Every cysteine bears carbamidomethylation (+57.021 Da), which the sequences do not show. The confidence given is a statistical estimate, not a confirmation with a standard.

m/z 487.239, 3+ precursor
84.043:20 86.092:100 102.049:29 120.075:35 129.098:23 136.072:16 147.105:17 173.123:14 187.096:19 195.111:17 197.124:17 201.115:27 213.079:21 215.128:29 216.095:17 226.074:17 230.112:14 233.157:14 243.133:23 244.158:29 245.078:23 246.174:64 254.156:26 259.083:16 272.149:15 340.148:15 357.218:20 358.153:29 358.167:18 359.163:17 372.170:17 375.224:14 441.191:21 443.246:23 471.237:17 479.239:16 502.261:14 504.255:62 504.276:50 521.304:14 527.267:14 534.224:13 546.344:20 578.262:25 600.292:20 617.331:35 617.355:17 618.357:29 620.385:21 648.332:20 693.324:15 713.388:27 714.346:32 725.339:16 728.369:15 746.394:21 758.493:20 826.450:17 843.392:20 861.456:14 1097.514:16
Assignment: IEDLENEIEEVK
Posterior probability: 99%
Modifications: none | Backbone bonds with an ion: 8 of 11 | Source protein: Centromere protein H (CENPH, Q9H3R5) | Location: 82-93 | Order not fixed by the main ion series: I1-E2, E10-K12
Ions assigned: b2 at 243.133, b3-H2O at 340.148, y3-H2O at 357.218, b3 at 358.167, y3 at 375.224, b4 at 471.237, y4 at 504.276, b5 at 600.292, y5 at 617.355, y6-H2O at 728.369, y6 at 746.394

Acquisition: Sample source (organism): Homo sapiens. Sample conditions: strain: induced pluripotent stem cell line 606A1, passage 46; material: cell lysate. Proteolytic enzyme: trypsin. MS instrument: TripleTOF 5600.